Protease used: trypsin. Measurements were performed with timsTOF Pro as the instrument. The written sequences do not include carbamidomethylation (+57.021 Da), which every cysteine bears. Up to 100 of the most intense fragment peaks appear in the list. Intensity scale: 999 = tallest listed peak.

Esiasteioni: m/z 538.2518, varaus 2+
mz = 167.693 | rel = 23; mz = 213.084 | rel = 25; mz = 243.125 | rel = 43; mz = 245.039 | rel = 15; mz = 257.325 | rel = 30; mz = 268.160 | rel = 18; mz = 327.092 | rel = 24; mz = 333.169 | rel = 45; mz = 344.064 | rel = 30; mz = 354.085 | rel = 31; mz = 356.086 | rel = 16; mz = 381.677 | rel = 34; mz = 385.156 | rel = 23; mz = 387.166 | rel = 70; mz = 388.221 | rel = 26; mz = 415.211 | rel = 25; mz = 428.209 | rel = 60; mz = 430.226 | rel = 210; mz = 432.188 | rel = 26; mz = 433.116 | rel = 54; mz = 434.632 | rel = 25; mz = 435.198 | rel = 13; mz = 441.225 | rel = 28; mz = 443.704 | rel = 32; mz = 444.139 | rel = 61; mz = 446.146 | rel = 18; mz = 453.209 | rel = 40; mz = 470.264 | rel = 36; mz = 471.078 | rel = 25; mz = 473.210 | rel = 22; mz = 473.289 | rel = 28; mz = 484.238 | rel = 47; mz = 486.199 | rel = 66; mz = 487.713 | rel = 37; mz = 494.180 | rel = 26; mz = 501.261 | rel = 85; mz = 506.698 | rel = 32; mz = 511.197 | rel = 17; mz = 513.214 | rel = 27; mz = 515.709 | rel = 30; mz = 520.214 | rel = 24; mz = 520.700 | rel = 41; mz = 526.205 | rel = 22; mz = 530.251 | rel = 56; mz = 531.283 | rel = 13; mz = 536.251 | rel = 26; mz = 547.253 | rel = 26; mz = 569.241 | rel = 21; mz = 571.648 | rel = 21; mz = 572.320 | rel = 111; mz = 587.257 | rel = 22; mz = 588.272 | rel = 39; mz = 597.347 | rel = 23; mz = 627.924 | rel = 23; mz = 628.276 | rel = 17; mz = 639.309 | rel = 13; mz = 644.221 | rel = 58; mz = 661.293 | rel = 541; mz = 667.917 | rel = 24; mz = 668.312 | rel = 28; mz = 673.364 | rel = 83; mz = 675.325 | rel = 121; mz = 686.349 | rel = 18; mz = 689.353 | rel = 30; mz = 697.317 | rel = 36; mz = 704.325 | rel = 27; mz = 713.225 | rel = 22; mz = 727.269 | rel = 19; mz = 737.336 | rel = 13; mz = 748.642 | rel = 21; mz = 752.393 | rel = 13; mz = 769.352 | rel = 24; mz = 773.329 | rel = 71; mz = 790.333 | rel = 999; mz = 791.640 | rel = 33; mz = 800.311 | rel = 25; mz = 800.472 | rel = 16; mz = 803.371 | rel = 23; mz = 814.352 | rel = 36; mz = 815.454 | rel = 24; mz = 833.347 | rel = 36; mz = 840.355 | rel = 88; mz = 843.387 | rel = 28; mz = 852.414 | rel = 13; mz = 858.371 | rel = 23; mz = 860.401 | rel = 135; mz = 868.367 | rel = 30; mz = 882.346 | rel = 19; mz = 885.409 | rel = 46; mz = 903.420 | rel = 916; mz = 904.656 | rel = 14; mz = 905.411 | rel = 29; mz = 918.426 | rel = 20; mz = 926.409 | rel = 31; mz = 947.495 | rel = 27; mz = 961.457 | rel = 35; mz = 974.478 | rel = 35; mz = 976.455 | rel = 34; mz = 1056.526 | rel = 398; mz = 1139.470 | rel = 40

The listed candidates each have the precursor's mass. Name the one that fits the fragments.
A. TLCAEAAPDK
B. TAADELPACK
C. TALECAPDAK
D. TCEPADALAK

TALECAPDAK, candidate C. The b and y ion matches total 3 for A, 2 for B, 7 for C and 2 for D.

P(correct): 0.99
Identified fragments: 790.333 y7, 903.420 y8, 661.293 y6, 430.226 y4, 840.355 b8-H2O, 501.261 y5, 387.166 y7-NH3^2, 484.238 y5-NH3, 885.409 y8-H2O, 333.169 y3, 443.704 y8-NH3^2, 415.211 b4, 213.084 PD internal, 858.371 b8, 268.160 b3-H2O, 628.276 b6-H2O